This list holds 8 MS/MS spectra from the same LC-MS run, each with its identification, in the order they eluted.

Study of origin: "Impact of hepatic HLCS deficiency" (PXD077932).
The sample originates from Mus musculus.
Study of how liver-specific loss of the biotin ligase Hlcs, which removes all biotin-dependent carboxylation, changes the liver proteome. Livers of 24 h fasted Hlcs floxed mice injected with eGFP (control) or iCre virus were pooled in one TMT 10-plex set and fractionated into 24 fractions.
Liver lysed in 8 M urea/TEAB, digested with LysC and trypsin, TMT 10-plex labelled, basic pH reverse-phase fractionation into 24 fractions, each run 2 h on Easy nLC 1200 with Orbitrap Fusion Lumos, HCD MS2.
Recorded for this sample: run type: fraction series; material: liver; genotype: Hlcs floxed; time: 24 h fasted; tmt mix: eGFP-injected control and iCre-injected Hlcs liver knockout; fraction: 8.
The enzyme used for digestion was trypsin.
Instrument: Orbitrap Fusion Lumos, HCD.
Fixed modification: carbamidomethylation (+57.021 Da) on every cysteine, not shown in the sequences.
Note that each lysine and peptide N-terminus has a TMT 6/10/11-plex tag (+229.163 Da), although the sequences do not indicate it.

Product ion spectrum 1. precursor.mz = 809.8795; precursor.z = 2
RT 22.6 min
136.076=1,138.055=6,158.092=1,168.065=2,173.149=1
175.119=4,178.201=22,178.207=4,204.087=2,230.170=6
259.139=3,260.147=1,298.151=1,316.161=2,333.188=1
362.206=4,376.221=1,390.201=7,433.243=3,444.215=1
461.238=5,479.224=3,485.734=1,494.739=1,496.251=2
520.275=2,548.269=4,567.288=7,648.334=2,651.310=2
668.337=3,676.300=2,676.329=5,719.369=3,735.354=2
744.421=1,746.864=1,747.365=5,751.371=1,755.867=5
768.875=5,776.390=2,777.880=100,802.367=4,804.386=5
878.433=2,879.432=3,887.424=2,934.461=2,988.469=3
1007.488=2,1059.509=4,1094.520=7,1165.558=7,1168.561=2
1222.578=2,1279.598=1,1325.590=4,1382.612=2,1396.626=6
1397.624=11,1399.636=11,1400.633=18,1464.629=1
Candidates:
#1 CASQAGM[+15.9949]TAYGTR (98%)
Chemical formula: C62[13C]4H108N19[15N]O23S2 | Taxon: Mus musculus | Neutral mass: 1617.744 Da
Identified fragments:
136.076=1 [Imm-Y],138.055=6 [?],158.092=1 [y1-NH3],168.065=2 [?],173.149=1 [?]
175.119=4 [y1],178.201=22 [?],178.207=4 [?],204.087=2 [?],230.170=6 [intact tag]
259.139=3 [y2-NH3],260.147=1 [?],298.151=1 [?],316.161=2 [y3-NH3],333.188=1 [y3]
362.206=4 [a1],376.221=1 [?],390.201=7 [b1],433.243=3 [a2],444.215=1 [?]
461.238=5 [b2],479.224=3 [y4-NH3],485.734=1 [?],494.739=1 [?],496.251=2 [y4]
520.275=2 [a3],548.269=4 [b3],567.288=7 [y5],648.334=2 [a4],651.310=2 [y6-NH3]
668.337=3 [y6],676.300=2 [?],676.329=5 [b4],719.369=3 [a5],735.354=2 [?]
744.421=1 [?],746.864=1 [?],747.365=5 [b5],751.371=1 [y7-CH4SO],755.867=5 [?]
768.875=5 [?],776.390=2 [a6],777.880=100 [precursor-CH4SO++],802.367=4 [?],804.386=5 [b6]
878.433=2 [?],879.432=3 [y9-CH4SO],887.424=2 [b7-CH4SO],934.461=2 [?],988.469=3 [b8-CH4SO]
1007.488=2 [y10-CH4SO],1059.509=4 [b9-CH4SO],1094.520=7 [y11-CH4SO],1165.558=7 [y12-CH4SO],1168.561=2 [?]
1222.578=2 [b10-CH4SO],1279.598=1 [b11-CH4SO],1325.590=4 [b11-H2O],1382.612=2 [?],1396.626=6 [?]
1397.624=11 [?],1399.636=11 [?],1400.633=18 [?],1464.629=1 [?]

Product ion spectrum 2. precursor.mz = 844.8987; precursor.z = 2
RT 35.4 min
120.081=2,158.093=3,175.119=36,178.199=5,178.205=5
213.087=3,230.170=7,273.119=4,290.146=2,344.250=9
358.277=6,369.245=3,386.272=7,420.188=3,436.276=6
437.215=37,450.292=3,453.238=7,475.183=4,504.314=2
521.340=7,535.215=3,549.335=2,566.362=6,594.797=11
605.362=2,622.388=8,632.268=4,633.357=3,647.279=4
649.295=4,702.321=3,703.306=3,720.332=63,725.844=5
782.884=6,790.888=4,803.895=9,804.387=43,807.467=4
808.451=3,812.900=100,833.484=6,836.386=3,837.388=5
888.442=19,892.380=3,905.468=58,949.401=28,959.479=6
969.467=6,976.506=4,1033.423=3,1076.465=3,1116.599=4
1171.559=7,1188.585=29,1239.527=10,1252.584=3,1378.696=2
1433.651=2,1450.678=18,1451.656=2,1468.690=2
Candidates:
#1 RYTM[+15.9949]GDAPDFDR (99%)
Chemical formula: C69[13C]4H110N19[15N]O24S | Neutral mass: 1687.783 Da
Identified fragments:
120.081=2 [Imm-F],158.093=3 [y1-NH3],175.119=36 [y1],178.199=5 [?],178.205=5 [?]
213.087=3 [?],230.170=7 [intact tag],273.119=4 [y2-NH3],290.146=2 [y2],344.250=9 [?]
358.277=6 [a1],369.245=3 [?],386.272=7 [b1],420.188=3 [y3-NH3],436.276=6 [?]
437.215=37 [y3],450.292=3 [?],453.238=7 [?],475.183=4 [internal PDFD],504.314=2 [?]
521.340=7 [a2],535.215=3 [y4-NH3],549.335=2 [b2],566.362=6 [?],594.797=11 [?]
605.362=2 [?],622.388=8 [a3],632.268=4 [y5-NH3],633.357=3 [b3-NH3],647.279=4 [?]
649.295=4 [y5],702.321=3 [y6-H2O],703.306=3 [y6-NH3],720.332=63 [y6],725.844=5 [?]
782.884=6 [?],790.888=4 [?],803.895=9 [?],804.387=43 [?],807.467=4 [?]
808.451=3 [?],812.900=100 [precursor-CH4SO++],833.484=6 [?],836.386=3 [precursor-NH3++],837.388=5 [?]
888.442=19 [?],892.380=3 [y8],905.468=58 [b6-CH4SO],949.401=28 [?],959.479=6 [?]
969.467=6 [b6],976.506=4 [b7-CH4SO],1033.423=3 [?],1076.465=3 [y10-CH4SO],1116.599=4 [?]
1171.559=7 [?],1188.585=29 [b9-CH4SO],1239.527=10 [y11-CH4SO],1252.584=3 [b9],1378.696=2 [?]
1433.651=2 [?],1450.678=18 [b11-CH4SO],1451.656=2 [?],1468.690=2 [?]

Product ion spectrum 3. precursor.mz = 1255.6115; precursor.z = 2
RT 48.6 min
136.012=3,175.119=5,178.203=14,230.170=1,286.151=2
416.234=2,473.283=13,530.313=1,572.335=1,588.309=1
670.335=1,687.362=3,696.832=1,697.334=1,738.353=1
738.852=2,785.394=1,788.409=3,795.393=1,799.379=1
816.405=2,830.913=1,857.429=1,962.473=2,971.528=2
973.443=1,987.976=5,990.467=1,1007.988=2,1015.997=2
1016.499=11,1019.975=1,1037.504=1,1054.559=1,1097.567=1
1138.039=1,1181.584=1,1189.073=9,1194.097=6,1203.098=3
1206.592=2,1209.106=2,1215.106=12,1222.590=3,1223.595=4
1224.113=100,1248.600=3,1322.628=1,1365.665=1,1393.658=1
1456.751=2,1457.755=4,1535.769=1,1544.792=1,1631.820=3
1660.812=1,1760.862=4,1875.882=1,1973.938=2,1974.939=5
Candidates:
#1 ADRDESSPYAAM[+15.9949]LAAQDVAQR (90%)
Chemical formula: C101[13C]4H169N30[15N]O38S | Taxon: Mus musculus | Neutral mass: 2509.208 Da
Identified fragments:
136.012=3 [?],175.119=5 [y1],178.203=14 [?],230.170=1 [intact tag],286.151=2 [y2-NH3]
416.234=2 [b2],473.283=13 [y4],530.313=1 [?],572.335=1 [b3],588.309=1 [y5]
670.335=1 [b4-NH3],687.362=3 [b4],696.832=1 [b11++],697.334=1 [b11++ iso1],738.353=1 [?]
738.852=2 [?],785.394=1 [?],788.409=3 [a5],795.393=1 [y15-H2O++],799.379=1 [b5-NH3]
816.405=2 [b5],830.913=1 [?],857.429=1 [?],962.473=2 [a7],971.528=2 [y9]
973.443=1 [b7-NH3],987.976=5 [?],990.467=1 [b7],1007.988=2 [?],1015.997=2 [?]
1016.499=11 [?],1019.975=1 [?],1037.504=1 [?],1054.559=1 [y10-CH4SO],1097.567=1 [?]
1138.039=1 [?],1181.584=1 [?],1189.073=9 [?],1194.097=6 [?],1203.098=3 [?]
1206.592=2 [?],1209.106=2 [?],1215.106=12 [?],1222.590=3 [?],1223.595=4 [?]
1224.113=100 [?],1248.600=3 [?],1322.628=1 [?],1365.665=1 [?],1393.658=1 [?]
1456.751=2 [y14-CH4SO],1457.755=4 [y14-CH4SO iso1],1535.769=1 [?],1544.792=1 [?],1631.820=3 [?]
1660.812=1 [?],1760.862=4 [?],1875.882=1 [?],1973.938=2 [b17-CH4SO],1974.939=5 [?]

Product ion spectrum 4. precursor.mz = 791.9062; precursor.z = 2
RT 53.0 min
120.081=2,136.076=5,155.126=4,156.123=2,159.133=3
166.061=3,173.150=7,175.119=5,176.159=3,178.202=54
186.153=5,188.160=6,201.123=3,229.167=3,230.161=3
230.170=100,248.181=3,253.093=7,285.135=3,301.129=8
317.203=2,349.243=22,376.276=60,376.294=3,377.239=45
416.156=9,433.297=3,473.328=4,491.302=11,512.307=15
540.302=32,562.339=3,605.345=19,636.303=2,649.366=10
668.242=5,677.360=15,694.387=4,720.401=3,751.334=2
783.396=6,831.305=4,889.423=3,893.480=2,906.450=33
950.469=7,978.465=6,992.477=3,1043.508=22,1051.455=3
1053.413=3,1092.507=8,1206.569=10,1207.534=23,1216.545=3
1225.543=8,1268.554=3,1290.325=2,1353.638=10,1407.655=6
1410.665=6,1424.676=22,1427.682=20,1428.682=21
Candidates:
#1 FYHDWNDK (99%)
Chemical formula: C69[13C]8H105N15[15N]2O19 | Taxon: Mus musculus | Neutral mass: 1581.798 Da
Identified fragments:
120.081=2 [Imm-F],136.076=5 [Imm-Y],155.126=4 [?],156.123=2 [?],159.133=3 [?]
166.061=3 [?],173.150=7 [?],175.119=5 [?],176.159=3 [?],178.202=54 [?]
186.153=5 [?],188.160=6 [?],201.123=3 [?],229.167=3 [?],230.161=3 [?]
230.170=100 [intact tag],248.181=3 [?],253.093=7 [internal HD],285.135=3 [?],301.129=8 [internal YH]
317.203=2 [?],349.243=22 [a1],376.276=60 [y1],376.294=3 [?],377.239=45 [b1]
416.156=9 [internal YHD],433.297=3 [?],473.328=4 [?],491.302=11 [y2],512.307=15 [a2]
540.302=32 [b2],562.339=3 [?],605.345=19 [y3],636.303=2 [?],649.366=10 [a3]
668.242=5 [?],677.360=15 [b3],694.387=4 [?],720.401=3 [?],751.334=2 [?]
783.396=6 [precursor-NH3++],831.305=4 [?],889.423=3 [y5-NH3],893.480=2 [?],906.450=33 [y5]
950.469=7 [a5],978.465=6 [b5],992.477=3 [?],1043.508=22 [y6],1051.455=3 [?]
1053.413=3 [?],1092.507=8 [b6],1206.569=10 [y7],1207.534=23 [b7],1216.545=3 [?]
1225.543=8 [?],1268.554=3 [?],1290.325=2 [?],1353.638=10 [?],1407.655=6 [?]
1410.665=6 [?],1424.676=22 [?],1427.682=20 [?],1428.682=21 [?]

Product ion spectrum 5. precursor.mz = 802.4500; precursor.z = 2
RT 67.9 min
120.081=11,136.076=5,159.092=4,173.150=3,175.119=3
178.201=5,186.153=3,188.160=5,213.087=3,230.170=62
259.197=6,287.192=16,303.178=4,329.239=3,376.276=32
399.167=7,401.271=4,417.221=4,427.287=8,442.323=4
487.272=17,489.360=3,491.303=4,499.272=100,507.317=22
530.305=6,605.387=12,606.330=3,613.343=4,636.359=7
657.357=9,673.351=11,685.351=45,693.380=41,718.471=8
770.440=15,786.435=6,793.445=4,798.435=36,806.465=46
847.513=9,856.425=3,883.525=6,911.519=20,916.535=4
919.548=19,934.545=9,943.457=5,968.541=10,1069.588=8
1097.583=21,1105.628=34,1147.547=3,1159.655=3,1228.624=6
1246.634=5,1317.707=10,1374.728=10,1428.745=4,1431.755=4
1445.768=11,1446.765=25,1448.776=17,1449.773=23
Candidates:
#1 GPDWILGEMK (99%)
Chemical formula: C68[13C]8H120N14[15N]2O19S | Taxon: Mus musculus | Neutral mass: 1602.885 Da
Identified fragments:
120.081=11 [?],136.076=5 [?],159.092=4 [Imm-W],173.150=3 [?],175.119=3 [?]
178.201=5 [?],186.153=3 [?],188.160=5 [?],213.087=3 [internal PD],230.170=62 [intact tag]
259.197=6 [a1],287.192=16 [b1],303.178=4 [?],329.239=3 [?],376.276=32 [y1]
399.167=7 [internal PDW],401.271=4 [?],417.221=4 [?],427.287=8 [?],442.323=4 [?]
487.272=17 [?],489.360=3 [?],491.303=4 [?],499.272=100 [b3],507.317=22 [y2]
530.305=6 [?],605.387=12 [?],606.330=3 [?],613.343=4 [?],636.359=7 [y3]
657.357=9 [a4],673.351=11 [?],685.351=45 [b4],693.380=41 [y4],718.471=8 [?]
770.440=15 [a5],786.435=6 [?],793.445=4 [precursor-H2O++],798.435=36 [b5],806.465=46 [y5]
847.513=9 [?],856.425=3 [?],883.525=6 [a6],911.519=20 [b6],916.535=4 [?]
919.548=19 [y6],934.545=9 [?],943.457=5 [?],968.541=10 [b7],1069.588=8 [a8]
1097.583=21 [b8],1105.628=34 [y7],1147.547=3 [?],1159.655=3 [?],1228.624=6 [b9]
1246.634=5 [?],1317.707=10 [y9],1374.728=10 [?],1428.745=4 [?],1431.755=4 [?]
1445.768=11 [?],1446.765=25 [?],1448.776=17 [?],1449.773=23 [?]

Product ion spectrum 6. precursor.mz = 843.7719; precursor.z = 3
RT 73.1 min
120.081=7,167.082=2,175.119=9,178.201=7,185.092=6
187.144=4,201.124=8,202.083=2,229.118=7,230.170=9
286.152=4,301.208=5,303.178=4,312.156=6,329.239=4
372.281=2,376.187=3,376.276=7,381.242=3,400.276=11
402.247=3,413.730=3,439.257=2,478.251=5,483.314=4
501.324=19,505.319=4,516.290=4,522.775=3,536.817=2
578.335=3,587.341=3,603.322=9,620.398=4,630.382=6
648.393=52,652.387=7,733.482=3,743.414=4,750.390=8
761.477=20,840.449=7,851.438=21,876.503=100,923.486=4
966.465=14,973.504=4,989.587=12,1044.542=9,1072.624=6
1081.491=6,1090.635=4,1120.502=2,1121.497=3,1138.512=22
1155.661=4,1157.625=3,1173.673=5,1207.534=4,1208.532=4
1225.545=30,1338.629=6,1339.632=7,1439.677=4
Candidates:
#1 AVTFIDLTTLSGDDTFSNVQR (99%)
Chemical formula: C108[13C]4H178N27[15N]O38 | Taxon: Mus musculus | Neutral mass: 2528.294 Da
Identified fragments:
120.081=7 [Imm-F],167.082=2 [?],175.119=9 [y1],178.201=7 [?],185.092=6 [?]
187.144=4 [?],201.124=8 [internal VT],202.083=2 [internal SN],229.118=7 [internal ID],230.170=9 [intact tag]
286.152=4 [y2-NH3],301.208=5 [b1],303.178=4 [y2],312.156=6 [?],329.239=4 [?]
372.281=2 [a2],376.187=3 [internal FID],376.276=7 [?],381.242=3 [?],400.276=11 [b2]
402.247=3 [y3],413.730=3 [?],439.257=2 [?],478.251=5 [?],483.314=4 [b3-H2O]
501.324=19 [b3],505.319=4 [?],516.290=4 [y4],522.775=3 [?],536.817=2 [?]
578.335=3 [?],587.341=3 [?],603.322=9 [y5],620.398=4 [a4],630.382=6 [b4-H2O]
648.393=52 [b4],652.387=7 [?],733.482=3 [a5],743.414=4 [?],750.390=8 [y6]
761.477=20 [b5],840.449=7 [?],851.438=21 [y7],876.503=100 [b6],923.486=4 [?]
966.465=14 [y8],973.504=4 [?],989.587=12 [b7],1044.542=9 [?],1072.624=6 [b8-H2O]
1081.491=6 [y9],1090.635=4 [b8],1120.502=2 [y10-H2O],1121.497=3 [y10-NH3],1138.512=22 [y10]
1155.661=4 [?],1157.625=3 [?],1173.673=5 [b9-H2O],1207.534=4 [y11-H2O],1208.532=4 [y11-H2O iso1]
1225.545=30 [y11],1338.629=6 [y12],1339.632=7 [y12 iso1],1439.677=4 [y13]
Probably co-isolated: VPSTETEALASNLM[+15.9949]GMFEK, 3+, precursor 843.77. Ions: y1 (376.276), y2 (505.319), y3 (652.387), b5 (743.414), y5 (840.449), b7 (973.504), b8 (1044.542), b9 (1157.625)

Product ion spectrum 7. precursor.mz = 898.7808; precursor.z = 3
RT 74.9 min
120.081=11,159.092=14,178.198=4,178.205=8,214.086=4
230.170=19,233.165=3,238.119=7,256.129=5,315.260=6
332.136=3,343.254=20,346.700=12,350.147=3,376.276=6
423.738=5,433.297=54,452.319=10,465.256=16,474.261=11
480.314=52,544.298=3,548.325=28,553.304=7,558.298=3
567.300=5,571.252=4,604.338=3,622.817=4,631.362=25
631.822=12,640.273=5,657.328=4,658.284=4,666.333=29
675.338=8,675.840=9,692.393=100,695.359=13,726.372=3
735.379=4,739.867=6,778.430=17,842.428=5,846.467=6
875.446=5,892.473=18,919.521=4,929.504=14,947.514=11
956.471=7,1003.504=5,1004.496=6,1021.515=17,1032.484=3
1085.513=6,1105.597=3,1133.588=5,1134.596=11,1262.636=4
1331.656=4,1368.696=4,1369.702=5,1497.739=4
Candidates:
#1 LHPDPGTWESFLENFM[+15.9949]DGK (99%)
Chemical formula: C117[13C]8H182N26[15N]2O36S | Neutral mass: 2693.321 Da
Identified fragments:
120.081=11 [Imm-F],159.092=14 [Imm-W],178.198=4 [?],178.205=8 [?],214.086=4 [?]
230.170=19 [intact tag],233.165=3 [?],238.119=7 [internal PGT-H2O],256.129=5 [internal PGT],315.260=6 [a1]
332.136=3 [?],343.254=20 [b1],346.700=12 [b4++],350.147=3 [internal HPD],376.276=6 [y1]
423.738=5 [b6++],433.297=54 [y2],452.319=10 [a2],465.256=16 [b7-H2O++],474.261=11 [b7++]
480.314=52 [b2],544.298=3 [?],548.325=28 [y3],553.304=7 [?],558.298=3 [b8-H2O++]
567.300=5 [b8++],571.252=4 [internal PGTWE],604.338=3 [?],622.817=4 [b9-H2O++],631.362=25 [y4-CH4SO]
631.822=12 [b9++],640.273=5 [?],657.328=4 [?],658.284=4 [internal PGTWES],666.333=29 [b10-H2O++]
675.338=8 [b10++],675.840=9 [b10++ iso1],692.393=100 [b4],695.359=13 [y4],726.372=3 [?]
735.379=4 [?],739.867=6 [b11-H2O++],778.430=17 [y5-CH4SO],842.428=5 [y5],846.467=6 [b6]
875.446=5 [?],892.473=18 [y6-CH4SO],919.521=4 [a7],929.504=14 [b7-H2O],947.514=11 [b7]
956.471=7 [y6],1003.504=5 [?],1004.496=6 [?],1021.515=17 [y7-CH4SO],1032.484=3 [?]
1085.513=6 [y7],1105.597=3 [a8],1133.588=5 [b8],1134.596=11 [y8-CH4SO],1262.636=4 [b9]
1331.656=4 [b10-H2O],1368.696=4 [y10-CH4SO],1369.702=5 [y10-CH4SO iso1],1497.739=4 [y11-CH4SO]

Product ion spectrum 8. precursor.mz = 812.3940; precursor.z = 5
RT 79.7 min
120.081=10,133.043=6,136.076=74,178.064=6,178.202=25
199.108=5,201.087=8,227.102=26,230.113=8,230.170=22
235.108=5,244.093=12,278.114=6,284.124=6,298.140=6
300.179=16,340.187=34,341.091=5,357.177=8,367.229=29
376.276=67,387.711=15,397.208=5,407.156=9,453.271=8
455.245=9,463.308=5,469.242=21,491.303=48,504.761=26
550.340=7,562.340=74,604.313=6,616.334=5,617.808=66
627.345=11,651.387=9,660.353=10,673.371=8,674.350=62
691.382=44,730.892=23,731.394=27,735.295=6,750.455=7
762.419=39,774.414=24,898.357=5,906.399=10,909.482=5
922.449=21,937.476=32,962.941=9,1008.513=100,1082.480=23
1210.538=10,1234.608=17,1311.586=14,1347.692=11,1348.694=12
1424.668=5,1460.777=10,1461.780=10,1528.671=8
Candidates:
#1 HPYFYAPELLYYAEQYNEILTQCCAEADK (99%)
Chemical formula: C180[13C]8H271N39[15N]2O55S2 | Taxon: Mus musculus | Neutral mass: 4056.934 Da
Identified fragments:
120.081=10 [Imm-F],133.043=6 [Imm-C(cam)],136.076=74 [Imm-Y],178.064=6 [?],178.202=25 [?]
199.108=5 [internal PE-CO],201.087=8 [internal AE],227.102=26 [internal PE],230.113=8 [internal TQ],230.170=22 [intact tag]
235.108=5 [internal YA],244.093=12 [internal NE],278.114=6 [internal YN],284.124=6 [?],298.140=6 [internal APE]
300.179=16 [?],340.187=34 [internal PEL],341.091=5 [?],357.177=8 [internal NEI],367.229=29 [b1]
376.276=67 [y1],387.711=15 [b4++],397.208=5 [?],407.156=9 [internal YNE],453.271=8 [internal PELL]
455.245=9 [?],463.308=5 [?],469.242=21 [b5++],491.303=48 [y2],504.761=26 [b6++]
550.340=7 [?],562.340=74 [y3],604.313=6 [?],616.334=5 [internal PELLY],617.808=66 [b8++]
627.345=11 [b3],651.387=9 [?],660.353=10 [?],673.371=8 [y4-H2O],674.350=62 [b9++]
691.382=44 [y4],730.892=23 [b10++],731.394=27 [b10++ iso1],735.295=6 [?],750.455=7 [?]
762.419=39 [y5],774.414=24 [b4],898.357=5 [?],906.399=10 [?],909.482=5 [a5]
922.449=21 [y6],937.476=32 [b5],962.941=9 [?],1008.513=100 [b6],1082.480=23 [y7]
1210.538=10 [y8],1234.608=17 [b8],1311.586=14 [y9],1347.692=11 [b9],1348.694=12 [b9 iso1]
1424.668=5 [y10],1460.777=10 [b10],1461.780=10 [b10 iso1],1528.671=8 [?]